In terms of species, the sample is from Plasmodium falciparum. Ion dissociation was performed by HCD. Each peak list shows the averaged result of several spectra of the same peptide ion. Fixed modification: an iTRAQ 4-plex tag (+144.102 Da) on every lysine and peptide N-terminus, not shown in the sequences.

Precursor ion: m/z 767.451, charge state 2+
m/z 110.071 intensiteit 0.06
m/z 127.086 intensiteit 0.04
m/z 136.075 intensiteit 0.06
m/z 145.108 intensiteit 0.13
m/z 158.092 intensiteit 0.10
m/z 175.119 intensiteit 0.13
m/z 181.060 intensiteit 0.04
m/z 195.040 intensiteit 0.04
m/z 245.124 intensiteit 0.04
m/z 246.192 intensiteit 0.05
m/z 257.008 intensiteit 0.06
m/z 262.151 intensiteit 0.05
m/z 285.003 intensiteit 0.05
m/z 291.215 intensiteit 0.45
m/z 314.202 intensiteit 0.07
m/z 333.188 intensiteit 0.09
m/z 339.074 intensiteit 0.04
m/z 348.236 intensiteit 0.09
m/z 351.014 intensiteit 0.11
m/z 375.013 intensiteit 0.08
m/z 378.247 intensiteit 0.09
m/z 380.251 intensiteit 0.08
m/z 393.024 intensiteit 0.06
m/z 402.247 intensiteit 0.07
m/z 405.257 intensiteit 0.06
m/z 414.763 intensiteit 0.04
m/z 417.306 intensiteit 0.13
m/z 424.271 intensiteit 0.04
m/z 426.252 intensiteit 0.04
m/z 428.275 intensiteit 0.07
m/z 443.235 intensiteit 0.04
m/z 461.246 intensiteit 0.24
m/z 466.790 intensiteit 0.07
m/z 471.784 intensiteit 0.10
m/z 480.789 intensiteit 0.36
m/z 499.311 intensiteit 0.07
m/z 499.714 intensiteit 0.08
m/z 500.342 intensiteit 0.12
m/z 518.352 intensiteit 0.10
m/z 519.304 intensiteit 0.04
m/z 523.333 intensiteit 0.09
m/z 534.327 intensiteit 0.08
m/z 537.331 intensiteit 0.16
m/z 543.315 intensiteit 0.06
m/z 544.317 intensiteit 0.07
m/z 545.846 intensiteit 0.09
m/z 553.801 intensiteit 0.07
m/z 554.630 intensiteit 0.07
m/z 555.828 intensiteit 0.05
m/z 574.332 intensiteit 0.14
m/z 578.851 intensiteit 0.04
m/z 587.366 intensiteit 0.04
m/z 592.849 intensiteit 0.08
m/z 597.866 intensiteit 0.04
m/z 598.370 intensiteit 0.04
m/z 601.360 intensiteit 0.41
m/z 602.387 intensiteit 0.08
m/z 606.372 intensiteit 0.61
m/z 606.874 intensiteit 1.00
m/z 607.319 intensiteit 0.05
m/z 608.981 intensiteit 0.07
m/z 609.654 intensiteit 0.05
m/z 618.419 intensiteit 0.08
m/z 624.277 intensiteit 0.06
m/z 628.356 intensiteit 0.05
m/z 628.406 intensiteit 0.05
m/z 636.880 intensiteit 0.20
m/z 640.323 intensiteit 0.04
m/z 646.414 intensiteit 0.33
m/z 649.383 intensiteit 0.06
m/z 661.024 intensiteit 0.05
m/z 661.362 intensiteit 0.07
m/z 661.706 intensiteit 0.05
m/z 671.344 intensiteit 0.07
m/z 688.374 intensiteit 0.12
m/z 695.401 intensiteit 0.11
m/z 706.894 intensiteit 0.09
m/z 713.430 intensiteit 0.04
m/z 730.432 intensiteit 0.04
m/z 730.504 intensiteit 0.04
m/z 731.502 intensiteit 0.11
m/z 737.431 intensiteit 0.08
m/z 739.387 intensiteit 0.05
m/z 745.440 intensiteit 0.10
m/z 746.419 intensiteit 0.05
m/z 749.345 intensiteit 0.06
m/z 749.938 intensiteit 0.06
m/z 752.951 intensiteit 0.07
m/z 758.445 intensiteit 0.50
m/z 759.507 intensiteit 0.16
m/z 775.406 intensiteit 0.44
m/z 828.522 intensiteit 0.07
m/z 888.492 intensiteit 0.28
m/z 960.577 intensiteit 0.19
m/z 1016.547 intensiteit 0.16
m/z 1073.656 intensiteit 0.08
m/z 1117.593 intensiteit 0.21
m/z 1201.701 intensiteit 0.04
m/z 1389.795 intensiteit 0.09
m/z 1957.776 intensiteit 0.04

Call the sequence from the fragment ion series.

A neutral mass of 1532.887 Da follows from the precursor at m/z 767.451 with charge 2+.

y ions: C-terminus first, starting mass water plus a proton (19.018):
y1 175.119: +156.101 = R
y2 262.151: +87.032 = S
y3 333.188: +71.037 = A
y4 461.246: +128.058 = Q
y5 574.332: +113.086 = L/I
y6 688.374: +114.042 = N
y7 775.406: +87.032 = S
y8 888.492: +113.086 = L/I
y9 1016.547: +128.055 = Q
y10 1117.593: +101.046 = T
The gap from the last y ion to the whole peptide (MH+) is 416.30, which corresponds to K(+144.10) with the terminal +144.10

b-ion ladder, read starting at the N-terminus, from a single proton (1.007):
b1 417.306: +416.299 = K(+144.10) with the terminal +144.10
b2 518.352: +101.046 = T
b3 646.414: +128.062 = Q
b(n) 960.577: +314.163 = residues left unassigned
b(n) 1073.656: +113.079 = L/I
b(n) 1201.701: +128.045 = Q
Delta mass, final b ion to full peptide (MH+ minus water): 314.18 = residues left unassigned

Record: peptide KTQLSNIQASR, matched; mass 1532.888 Da, calculated. Note that the steps do not separate L from I.

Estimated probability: 0.99
Interpreted peaks: 175.119 is y1 +R | 262.151 is y2 +S | 333.188 is y3 +A | 461.246 is y4 +Q | 574.332 is y5 +I | 688.374 is y6 +N | 775.406 is y7 +S | 888.492 is y8 +L | 1016.547 is y9 +Q | 1117.593 is y10 +T | 417.306 is b1 +K | 518.352 is b2 +T | 646.414 is b3 +Q | 960.577 is b6 +LSN | 480.789 is b6^2+ | 1073.656 is b7 +I | 537.331 is b7^2+ | 1201.701 is b8 +Q | 601.360 is b8^2+ | 636.880 is b9^2+ +A | 158.092 is y1-NH3 | 245.124 is y2-NH3 | 443.235 is y4-H2O | 671.344 is y6-NH3 | 500.342 is b2-H2O | 628.406 is b3-H2O | 828.522 is b5-H2O | 414.763 is b5-H2O^2+ | 471.784 is b6-H2O^2+ | 592.849 is b8-NH3^2+ | 618.419 is a3 | 758.445 is precursor-H2O^2+ | 145.108 is whole tag